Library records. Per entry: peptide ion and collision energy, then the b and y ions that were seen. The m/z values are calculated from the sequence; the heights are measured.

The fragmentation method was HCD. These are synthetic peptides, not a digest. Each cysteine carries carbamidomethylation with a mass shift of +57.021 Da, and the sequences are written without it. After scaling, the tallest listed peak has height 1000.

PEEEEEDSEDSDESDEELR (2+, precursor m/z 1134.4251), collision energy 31
(175.119 165) <y1+>
(227.103 1000) <b2+>
(288.203 439) <y2+>
(356.145 871) <b3+>
(417.246 265) <y3+>
(485.188 840) <b4+>
(546.288 564) <y4+>
(614.230 472) <b5+>
(661.315 325) <y5+>
(743.273 511) <b6+>
(748.347 466) <y6+>
(858.300 693) <b7+>
(877.390 565) <y7+>
(992.417 433) <y8+>
(1074.375 158) <b9+>
(1079.449 690) <y9+>
(1189.401 353) <b10+>
(1194.476 679) <y10+>
(1323.518 286) <y11+>
(1525.577 517) <y13+>
(1654.620 110) <y14+>

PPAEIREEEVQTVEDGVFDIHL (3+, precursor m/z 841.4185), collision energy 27
(269.161 814) <y2+>
(382.245 374) <y3+>
(575.791 108) <b10++>
(639.820 636) <b11++>
(644.340 95) <y5+>
(690.344 445) <b12++>
(739.878 334) <b13++>
(800.430 275) <y7+>
(804.399 724) <b14++>
(861.913 418) <b15++>
(939.958 259) <b17++>
(1044.500 487) <y9+>
(1071.005 1000) <b19++>
(1127.547 243) <b20++>
(1150.574 100) <b10+>
(1213.098 258) <y21++>
(1244.616 118) <y11+>

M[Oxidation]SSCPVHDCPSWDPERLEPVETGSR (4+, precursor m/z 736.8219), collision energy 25
(235.075 194) <b2+>
(322.107 19) <b3+>
(373.196 87) <y7++>
(408.162 12) <b7++>
(420.220 20) <y4+>
(457.241 13) <y12+++>
(465.676 18) <b8++>
(482.137 18) <b4+>
(545.691 59) <b9++>
(549.263 52) <y5+>
(618.971 157) <y16+++>
(637.734 20) <b11++>
(648.331 18) <y6+>
(685.357 1000) <y12++>
(733.968 45) <b18+++>
(742.871 242) <y13++>
(745.384 98) <y7+>
(756.343 125) <y19+++>
(788.287 153) <b13++>
(821.717 500) <y21+++>
(835.910 161) <y14++>
(875.060 395) <y22+++>
(879.426 85) <y15++>
(904.071 740) <y23+++>
(927.953 272) <y16++>
(933.082 400) <y24+++>
(1007.968 74) <y17++>
(1065.481 86) <y18++>
(1090.375 52) <b9+>
(1100.448 16) <b18++>
(1134.011 20) <y19++>

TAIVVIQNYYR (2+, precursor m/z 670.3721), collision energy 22
(173.092 215) <b2+>
(175.119 72) <y1+>
(286.176 661) <b3+>
(338.182 122) <y2+>
(385.245 575) <b4+>
(428.719 8) <y6++>
(478.253 36) <y7++>
(484.313 467) <b5+>
(501.246 75) <y3+>
(527.788 98) <y8++>
(584.330 335) <y9++>
(597.397 185) <b6+>
(615.289 248) <y4+>
(619.848 17) <y10++>
(725.456 58) <b7+>
(743.347 527) <y5+>
(856.431 916) <y6+>
(955.500 1000) <y7+>
(1002.562 61) <b9+>
(1054.568 655) <y8+>
(1165.625 25) <b10+>
(1167.652 114) <y9+>

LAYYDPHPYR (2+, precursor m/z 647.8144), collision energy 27
(175.119 40) <y1+>
(185.128 164) <b2+>
(335.177 180) <y5++>
(338.182 14) <y2+>
(348.192 171) <b3+>
(392.690 34) <y6++>
(435.235 278) <y3+>
(474.222 88) <y7++>
(511.255 24) <b4+>
(555.754 562) <y8++>
(572.294 36) <y4+>
(591.272 206) <y9++>
(626.282 118) <b5+>
(669.347 1000) <y5+>
(723.335 8) <b6+>
(784.374 208) <y6+>
(860.394 96) <b7+>
(947.437 235) <y7+>
(1110.500 237) <y8+>
(1120.510 18) <b9+>
(1181.537 64) <y9+>

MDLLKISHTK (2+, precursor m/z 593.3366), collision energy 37
(147.113 143) <y1+>
(247.075 1000) <b2+>
(248.160 270) <y2+>
(357.219 68) <y6++>
(357.715 15) <b6++>
(360.159 634) <b3+>
(385.219 164) <y3+>
(413.761 58) <y7++>
(469.760 16) <b8++>
(470.303 79) <y8++>
(472.251 317) <y4+>
(473.243 96) <b4+>
(520.284 23) <b9++>
(527.816 72) <y9++>
(585.336 355) <y5+>
(601.338 13) <b5+>
(713.430 438) <y6+>
(714.422 162) <b6+>
(801.454 31) <b7+>
(826.515 227) <y7+>
(938.513 24) <b8+>
(939.599 60) <y8+>
(1039.560 8) <b9+>
(1054.625 68) <y9+>

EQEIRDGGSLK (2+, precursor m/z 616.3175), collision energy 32
(147.113 1000) <y1+>
(258.108 147) <b2+>
(260.197 339) <y2+>
(347.229 123) <y3+>
(387.151 151) <b3+>
(404.250 47) <y4+>
(423.246 105) <y8++>
(461.272 484) <y5+>
(486.723 85) <b9++>
(487.767 72) <y9++>
(551.796 425) <y10++>
(576.299 233) <y6+>
(656.336 135) <b5+>
(732.400 166) <y7+>
(771.363 459) <b6+>
(845.484 150) <y8+>
(885.406 121) <b8+>
(972.438 436) <b9+>
(974.527 388) <y9+>
(1085.522 489) <b10+>

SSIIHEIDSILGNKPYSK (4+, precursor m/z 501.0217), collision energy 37
(147.113 184) <y1+>
(175.071 38) <b2+>
(199.108 33) <y3++>
(234.145 316) <y2+>
(397.208 259) <y3+>
(397.214 259) <y7++>
(453.756 197) <y8++>
(494.261 1000) <y4+>
(510.298 42) <y9++>
(534.282 94) <y14+++>
(553.814 28) <y10++>
(622.356 136) <y5+>
(667.341 229) <b6+>
(736.399 125) <y6+>
(780.425 38) <b7+>
(793.420 659) <y7+>
(800.920 82) <y14++>
(895.452 42) <b8+>
(906.504 405) <y8+>
(982.484 69) <b9+>
(1095.568 35) <b10+>

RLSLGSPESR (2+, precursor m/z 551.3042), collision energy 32
(175.119 196) <y1+>
(262.151 1000) <y2+>
(270.192 22) <b2+>
(356.211 9) <b7++>
(357.224 22) <b3+>
(420.732 7) <b8++>
(470.309 16) <b4+>
(488.246 22) <y4+>
(527.330 31) <b5+>
(575.278 17) <y5+>
(614.362 161) <b6+>
(632.300 54) <y6+>
(745.384 28) <y7+>
(832.416 81) <y8+>
(840.457 604) <b8+>
(927.489 71) <b9+>
(945.500 141) <y9+>

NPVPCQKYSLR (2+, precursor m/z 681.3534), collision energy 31
(175.119 58) <y1+>
(212.103 145) <b2+>
(311.171 300) <b3+>
(526.271 294) <y8++>
(538.298 19) <y4+>
(575.805 68) <y9++>
(624.332 43) <y10++>
(794.452 18) <y6+>
(954.483 46) <y7+>
(1051.535 1000) <y8+>
(1150.604 21) <y9+>